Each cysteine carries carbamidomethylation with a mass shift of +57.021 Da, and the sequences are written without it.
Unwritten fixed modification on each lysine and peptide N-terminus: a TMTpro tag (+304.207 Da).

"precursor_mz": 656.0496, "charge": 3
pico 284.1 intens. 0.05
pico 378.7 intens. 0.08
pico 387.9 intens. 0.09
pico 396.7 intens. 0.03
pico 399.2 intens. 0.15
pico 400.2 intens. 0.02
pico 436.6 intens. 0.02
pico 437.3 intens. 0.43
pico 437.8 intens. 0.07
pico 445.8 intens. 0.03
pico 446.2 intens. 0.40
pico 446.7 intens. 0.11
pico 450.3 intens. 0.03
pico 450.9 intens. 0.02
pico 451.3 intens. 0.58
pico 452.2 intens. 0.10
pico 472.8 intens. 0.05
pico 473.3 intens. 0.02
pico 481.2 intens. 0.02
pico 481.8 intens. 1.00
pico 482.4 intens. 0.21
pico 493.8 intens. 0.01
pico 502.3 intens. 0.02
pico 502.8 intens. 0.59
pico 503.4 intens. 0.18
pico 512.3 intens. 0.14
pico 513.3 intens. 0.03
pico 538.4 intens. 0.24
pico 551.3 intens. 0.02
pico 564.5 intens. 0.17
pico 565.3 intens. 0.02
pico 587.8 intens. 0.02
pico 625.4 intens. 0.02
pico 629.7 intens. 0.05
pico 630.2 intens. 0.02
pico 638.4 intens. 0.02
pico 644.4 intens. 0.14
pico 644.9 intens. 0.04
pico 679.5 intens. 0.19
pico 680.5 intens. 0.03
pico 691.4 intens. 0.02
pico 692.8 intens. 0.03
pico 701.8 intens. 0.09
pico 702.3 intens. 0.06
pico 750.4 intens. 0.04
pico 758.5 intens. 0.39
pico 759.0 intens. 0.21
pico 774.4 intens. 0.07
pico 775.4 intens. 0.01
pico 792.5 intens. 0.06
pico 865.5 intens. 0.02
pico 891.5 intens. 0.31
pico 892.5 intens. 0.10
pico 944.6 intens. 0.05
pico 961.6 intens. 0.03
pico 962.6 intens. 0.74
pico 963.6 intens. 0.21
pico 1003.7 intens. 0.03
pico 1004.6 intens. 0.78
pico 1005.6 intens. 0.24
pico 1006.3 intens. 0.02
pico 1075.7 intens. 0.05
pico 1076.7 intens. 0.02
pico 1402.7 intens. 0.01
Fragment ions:
y1 +K 451.3
y2 +L 564.5
y3 +D 679.5
y4 +A 750.4
y5 +D 865.5
y6 +P 962.6
y6++ 481.8
y7 +L 1075.7
y7++ 538.4
b4 691.4
b5 +T 792.5
b5++ 396.7
b6 +V 891.5
b6++ 446.2
b7 +L 1004.6
b7++ 502.8
b10++ +PDA 644.4
b11 +D 1402.7
b11++ 701.8
b12++ +L 758.5
y6-H2O 944.6
y6-H2O++ 472.8
b6-H2O++ 437.3
b11-H2O++ 692.8
y1 M+1 452.2
y2 M+1 565.3
y3 M+1 680.5
b6 M+1 892.5
y6 M+1 963.6
b7 M+1 1005.6
y7 M+1 1076.7
Top candidate: DIGTTVLPDADLK
Chance of being right: 99%
Calculated mass: 1965.1280 Da
Mass error: -0.5 ppm
Share of listed intensity explained: 79%
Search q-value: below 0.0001
Protein match: Cytidylate kinase (cmk, A0A291Q5A8)
Precursor neutral mass: 1965.127 Da

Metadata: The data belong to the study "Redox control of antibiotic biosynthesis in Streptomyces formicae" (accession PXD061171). The material is from Streptomyces formicae. The sample: material: whole-cell biomass; medium: SFM agar; time: 5 days growth. Digestion was done with trypsin. How were the spectra acquired? On Orbitrap Eclipse, using CID. Expect fragment mass errors of up to 0.5 m/z.